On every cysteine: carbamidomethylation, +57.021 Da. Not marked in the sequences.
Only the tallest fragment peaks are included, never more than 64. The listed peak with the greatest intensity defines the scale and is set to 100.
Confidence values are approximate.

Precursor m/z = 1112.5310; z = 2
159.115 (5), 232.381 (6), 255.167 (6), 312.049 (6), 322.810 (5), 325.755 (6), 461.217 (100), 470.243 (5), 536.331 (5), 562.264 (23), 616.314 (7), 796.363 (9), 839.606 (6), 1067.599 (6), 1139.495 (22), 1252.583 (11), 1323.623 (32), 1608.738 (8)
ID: VGPSFQGDIAIDDISFTPGCK
Conf.: 90%
Mods: only the fixed ones
Theoretical neutral mass: 2223.0518 Da
Mass error: -1.9 ppm
Matched intensity: 78%
Bond coverage: 7 of 20
Protein: MAM domain-containing protein (TRIADDRAFT_64188, B3S5U0)
Position in protein: 2232-2252
Precursor neutral mass: 2223.047 Da
Order taken from the database: V1-Q6, G7-I9, D12-I14, S15-F16, P18-K21
Annotated peaks: y4 461.217, b5-H2O 470.243, y5 562.264, y7 796.363, y10 1139.495, y11 1252.583, y12 1323.623, y15 1608.738

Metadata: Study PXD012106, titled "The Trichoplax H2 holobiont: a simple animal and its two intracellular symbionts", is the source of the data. Organism(s): Trichoplax sp. H2. Sample details: material: whole animals. The proteins had been digested by trypsin. Spectra from Q Exactive, fragmentation method HCD.